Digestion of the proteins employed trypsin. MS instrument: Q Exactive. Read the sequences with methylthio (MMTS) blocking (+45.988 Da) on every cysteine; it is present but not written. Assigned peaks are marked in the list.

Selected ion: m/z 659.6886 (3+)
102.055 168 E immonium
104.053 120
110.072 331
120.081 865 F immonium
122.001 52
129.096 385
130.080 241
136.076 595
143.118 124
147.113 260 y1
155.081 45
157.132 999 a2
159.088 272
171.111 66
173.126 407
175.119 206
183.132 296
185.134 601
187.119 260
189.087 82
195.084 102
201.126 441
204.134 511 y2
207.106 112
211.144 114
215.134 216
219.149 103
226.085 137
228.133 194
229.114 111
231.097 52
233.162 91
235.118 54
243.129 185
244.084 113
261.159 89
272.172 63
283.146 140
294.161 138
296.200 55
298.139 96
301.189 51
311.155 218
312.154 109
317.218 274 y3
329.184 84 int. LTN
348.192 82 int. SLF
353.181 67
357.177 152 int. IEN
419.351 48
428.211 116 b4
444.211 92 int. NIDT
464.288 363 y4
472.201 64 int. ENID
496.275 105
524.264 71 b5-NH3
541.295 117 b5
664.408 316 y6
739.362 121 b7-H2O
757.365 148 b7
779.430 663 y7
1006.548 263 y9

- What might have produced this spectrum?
  AIENIDTLTNLDSLFLGK
Match confidence: 0.99
Next best: none found